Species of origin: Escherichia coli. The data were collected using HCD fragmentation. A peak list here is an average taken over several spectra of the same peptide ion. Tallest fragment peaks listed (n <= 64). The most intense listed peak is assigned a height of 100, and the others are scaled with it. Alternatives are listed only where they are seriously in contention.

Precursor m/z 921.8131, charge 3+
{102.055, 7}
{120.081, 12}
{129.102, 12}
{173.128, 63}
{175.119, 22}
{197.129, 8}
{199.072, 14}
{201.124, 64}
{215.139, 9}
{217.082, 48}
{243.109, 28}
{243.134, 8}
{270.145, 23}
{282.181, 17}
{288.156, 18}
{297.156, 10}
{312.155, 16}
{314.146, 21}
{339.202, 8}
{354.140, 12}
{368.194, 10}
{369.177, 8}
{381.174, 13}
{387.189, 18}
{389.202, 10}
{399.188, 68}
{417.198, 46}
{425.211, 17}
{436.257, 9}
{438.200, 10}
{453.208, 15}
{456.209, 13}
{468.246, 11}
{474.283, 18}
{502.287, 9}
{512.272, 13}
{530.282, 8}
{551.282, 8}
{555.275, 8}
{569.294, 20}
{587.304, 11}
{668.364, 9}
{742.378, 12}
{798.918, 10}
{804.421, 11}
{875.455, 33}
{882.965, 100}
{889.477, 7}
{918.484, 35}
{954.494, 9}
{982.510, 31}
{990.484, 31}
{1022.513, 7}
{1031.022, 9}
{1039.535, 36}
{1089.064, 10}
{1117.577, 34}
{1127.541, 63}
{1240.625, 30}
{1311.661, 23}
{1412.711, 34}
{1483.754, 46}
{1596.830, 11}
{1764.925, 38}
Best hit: SISEIGVNGAAPAIATAIHDAC(cam)GIWLR
Match confidence: secure, 99%
Other candidates: none
Modified residues: carbamidomethylation on C22
Chemical formula: C121H195N35O37S
Theoretical neutral mass: 2762.4174 Da
Bond coverage: 20 of 26
Species: Escherichia coli
Residues the ladder does not order: S1-I2, G9-A10, P12-A13, C22-I24, W25-L26
Peak labels:
m/z 102.055: imm. E
m/z 173.128: a2
m/z 175.119: y1
m/z 199.072: internal SE-H2O
m/z 201.124: b2
m/z 215.139: internal EI-CO
m/z 217.082: internal SE
m/z 243.109: internal NGA
m/z 243.134: internal EI
m/z 270.145: b3-H2O
m/z 282.181: internal PAI
m/z 288.156: b3
m/z 297.156: internal GAAP
m/z 314.146: internal NGAA
m/z 387.189: internal SEIG
m/z 389.202: a4
m/z 399.188: b4-H2O
m/z 417.198: b4
m/z 474.283: y3
m/z 502.287: a5
m/z 512.272: b5-H2O
m/z 530.282: b5
m/z 555.275: y9-H2O++
m/z 569.294: b6-H2O
m/z 587.304: b6
m/z 668.364: b7-H2O
m/z 742.378: y13++
m/z 798.918: y14++
m/z 804.421: y6
m/z 875.455: y7
m/z 882.965: y16++
m/z 918.484: y17++
m/z 982.510: y19++
m/z 990.484: y8
m/z 1031.022: y20-NH3++
m/z 1039.535: y20++
m/z 1117.577: y22++
m/z 1127.541: y9
m/z 1240.625: y10
m/z 1311.661: y11
m/z 1412.711: y12
m/z 1483.754: y13
m/z 1596.830: y14
m/z 1764.925: y16